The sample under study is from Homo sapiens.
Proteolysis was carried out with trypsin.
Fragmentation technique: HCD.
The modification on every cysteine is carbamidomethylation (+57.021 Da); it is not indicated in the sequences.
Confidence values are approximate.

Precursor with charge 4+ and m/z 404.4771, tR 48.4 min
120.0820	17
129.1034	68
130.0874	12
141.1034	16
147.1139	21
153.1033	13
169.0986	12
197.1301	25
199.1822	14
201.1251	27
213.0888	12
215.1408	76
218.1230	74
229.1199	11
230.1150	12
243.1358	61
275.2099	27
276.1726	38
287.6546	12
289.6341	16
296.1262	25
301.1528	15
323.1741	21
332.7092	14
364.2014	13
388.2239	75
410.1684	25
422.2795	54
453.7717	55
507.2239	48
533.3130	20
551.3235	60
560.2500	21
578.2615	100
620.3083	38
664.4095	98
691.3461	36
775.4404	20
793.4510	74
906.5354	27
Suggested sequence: APNTPDILEIEFKK 99%
Mods: none | Chemical formula: C74H119N17O23 | Calculated mass: 1613.8665 Da | Mass error: +7.9 ppm | Source protein: Argininosuccinate synthase (ASS1, P00966) | Organism: Homo sapiens | Stretches of unproven order: A1-P2, N3-I7
Fragment assignments:
578.26	b6-H2O
664.41	y5
215.14	internal LE-CO
388.22	y6-H2O^2
793.45	y6
129.10	y1-H2O
243.14	internal LE
551.32	y4
453.77	y7^2
422.28	y3
276.17	internal FK
691.35	b7-H2O
906.54	y7
201.13	internal DI-CO
275.21	y2
147.11	y1
775.44	y6-H2O
533.31	y4-H2O
120.08	F immonium
141.10	a2
332.71	y5^2
130.09	y1-NH3
213.09	internal PD
169.10	b2
229.12	internal DI